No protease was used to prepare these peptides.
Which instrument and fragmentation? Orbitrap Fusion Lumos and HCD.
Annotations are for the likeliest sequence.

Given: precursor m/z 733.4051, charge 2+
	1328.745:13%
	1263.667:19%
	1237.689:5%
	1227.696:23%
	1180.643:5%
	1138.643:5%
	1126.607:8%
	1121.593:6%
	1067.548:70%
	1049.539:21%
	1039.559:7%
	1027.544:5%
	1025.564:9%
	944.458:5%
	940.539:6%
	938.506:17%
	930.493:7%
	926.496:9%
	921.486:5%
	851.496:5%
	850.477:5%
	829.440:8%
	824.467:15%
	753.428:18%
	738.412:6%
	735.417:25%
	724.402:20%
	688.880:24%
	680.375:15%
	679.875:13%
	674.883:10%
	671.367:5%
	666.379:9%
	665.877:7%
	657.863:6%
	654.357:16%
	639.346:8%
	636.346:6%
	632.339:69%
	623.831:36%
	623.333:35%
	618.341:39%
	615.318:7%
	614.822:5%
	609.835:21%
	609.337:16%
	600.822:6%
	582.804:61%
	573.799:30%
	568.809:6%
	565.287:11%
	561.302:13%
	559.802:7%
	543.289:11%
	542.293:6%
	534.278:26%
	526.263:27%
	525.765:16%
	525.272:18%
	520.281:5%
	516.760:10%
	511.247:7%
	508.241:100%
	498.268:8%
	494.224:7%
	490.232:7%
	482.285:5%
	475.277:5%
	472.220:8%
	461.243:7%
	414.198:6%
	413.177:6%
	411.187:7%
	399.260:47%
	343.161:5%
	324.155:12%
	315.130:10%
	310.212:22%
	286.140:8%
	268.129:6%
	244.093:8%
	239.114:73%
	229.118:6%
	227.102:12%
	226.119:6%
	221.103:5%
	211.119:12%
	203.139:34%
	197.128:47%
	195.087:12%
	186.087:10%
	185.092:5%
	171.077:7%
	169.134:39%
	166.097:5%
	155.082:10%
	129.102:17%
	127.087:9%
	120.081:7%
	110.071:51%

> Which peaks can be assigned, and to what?
  203.139 y2
  399.260 y4
  940.539 y9
  1227.696 y12
  1328.745 y13
  239.114 b2
  413.177 b4
  526.263 b5
  654.357 b6
  753.428 b7
  824.467 b8
  938.506 b9
  1067.548 b10
  534.278 b10²⁺
  582.804 b11²⁺
  1263.667 b12
  632.339 b12²⁺
  688.880 b13²⁺
  221.103 b2-H2O
  636.346 b6-H2O
  735.417 b7-H2O
  921.486 b9-NH3
  461.243 b9-NH3²⁺
  1049.539 b10-H2O
  525.272 b10-H2O²⁺
  525.765 b10-NH3²⁺
  573.799 b11-H2O²⁺
  623.333 b12-H2O²⁺
  623.831 b12-NH3²⁺
  679.875 b13-H2O²⁺
  211.119 a2
  498.268 a5
  1039.559 a10
  724.402 precursor-H2O²⁺
  169.134 int. PV-CO
  186.087 int. AN
  197.128 int. PV
  227.102 int. EP
  244.093 int. NE
  310.212 int. PVL
  315.130 int. ANE
  414.198 int. VANE
  110.071 immonium H
  680.375 b13-H2O²⁺ M+1

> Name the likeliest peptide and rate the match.
HTSSLKVANEPVLA
Confidence in the match: very strong, 99%

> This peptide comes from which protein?
Delta-1-pyrroline-5-carboxylate dehydrogenase, mitochondrial (ALDH4A1, P30038), residues 26 to 39.

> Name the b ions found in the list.
b2, b4, b5, b6, b7, b8, b9, b10, b11, b12 and b13.

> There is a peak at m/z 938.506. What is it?
Ion: b9. m/z: 938.506. Corresponds to the first 9 residues (HTSSLKVAN), charge 1+.